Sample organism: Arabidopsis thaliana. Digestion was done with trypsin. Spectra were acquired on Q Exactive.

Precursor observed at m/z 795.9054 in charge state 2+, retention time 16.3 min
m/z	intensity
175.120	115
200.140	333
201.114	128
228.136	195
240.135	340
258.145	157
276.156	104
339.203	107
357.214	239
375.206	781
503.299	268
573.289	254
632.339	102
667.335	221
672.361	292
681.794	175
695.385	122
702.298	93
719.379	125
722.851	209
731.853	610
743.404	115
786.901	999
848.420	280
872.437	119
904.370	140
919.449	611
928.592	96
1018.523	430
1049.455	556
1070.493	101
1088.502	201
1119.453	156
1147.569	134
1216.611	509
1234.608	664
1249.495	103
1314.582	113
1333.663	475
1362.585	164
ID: KEVSEVAESEKPMK
How sure: 99%
Calculated monoisotopic mass: 1589.7971 Da | Intensity explained: 76% | Bonds covered: 12 of 13 | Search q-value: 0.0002
Fragment annotation:
240.135,b2-H2O
258.145,b2
339.203,b3-H2O
357.214,b3
375.206,y3
503.299,y4
573.289,b5
632.339,y5
667.335,y12++
672.361,b6
719.379,y6
722.851,b13++
731.853,y13++
743.404,b7
786.901,p-H2O++
848.420,y7
872.437,b8
919.449,y8
1018.523,y9
1070.493,b10-H2O
1088.502,b10
1147.569,y10
1216.611,b11
1234.608,y11
1333.663,y12